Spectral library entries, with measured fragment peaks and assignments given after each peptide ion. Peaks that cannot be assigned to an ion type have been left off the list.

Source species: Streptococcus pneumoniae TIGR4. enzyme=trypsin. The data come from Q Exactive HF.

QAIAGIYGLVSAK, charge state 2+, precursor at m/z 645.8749
> 129.102, 336 y1-H2O+
> 130.088, 301 y1-NH3+
> 147.113, 750 y1+
> 172.109, 444 a2+
> 182.093, 766 b2-H2O+
> 200.102, 1000 b2+
> 218.148, 396 y2+
> 296.159, 785 b3-NH3+
> 305.181, 558 y3+
> 313.189, 547 b3+
> 404.250, 788 y4+
> 574.348, 503 y6+
> 737.430, 516 y7+
Estimated confidence: firm, 99%